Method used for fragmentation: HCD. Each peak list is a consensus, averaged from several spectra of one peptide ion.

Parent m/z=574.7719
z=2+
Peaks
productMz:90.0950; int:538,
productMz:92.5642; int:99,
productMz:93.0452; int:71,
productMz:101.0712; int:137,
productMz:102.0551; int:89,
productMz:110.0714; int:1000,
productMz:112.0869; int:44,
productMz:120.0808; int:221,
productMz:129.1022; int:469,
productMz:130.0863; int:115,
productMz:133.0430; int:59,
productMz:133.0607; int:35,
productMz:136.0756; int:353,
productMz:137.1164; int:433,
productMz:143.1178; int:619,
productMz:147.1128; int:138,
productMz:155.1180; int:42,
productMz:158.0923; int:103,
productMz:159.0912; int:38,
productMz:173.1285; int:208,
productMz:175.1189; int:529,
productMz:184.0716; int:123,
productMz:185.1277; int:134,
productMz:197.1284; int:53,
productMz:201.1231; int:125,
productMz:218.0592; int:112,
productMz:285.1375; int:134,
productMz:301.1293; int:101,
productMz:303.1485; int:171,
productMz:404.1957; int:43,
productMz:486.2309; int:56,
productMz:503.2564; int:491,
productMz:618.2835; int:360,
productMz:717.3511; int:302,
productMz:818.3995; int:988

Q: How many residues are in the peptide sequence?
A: Number of residues: 11.

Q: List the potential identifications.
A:
- GCGITVDQAER (99%)

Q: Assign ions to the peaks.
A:
imm Q: 101.07
imm E: 102.06
imm R-NH3: 112.09
a2: 133.04
y1-NH3: 158.09
y1: 175.12
b3: 218.06
y5-NH3++: 301.13
y4-NH3: 486.23
y4: 503.26
y5: 618.28
y6: 717.35
y7: 818.40

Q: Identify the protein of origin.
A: Glycine--tRNA ligase beta subunit (glyS, P00961), residues 97 to 107.

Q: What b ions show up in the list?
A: b3.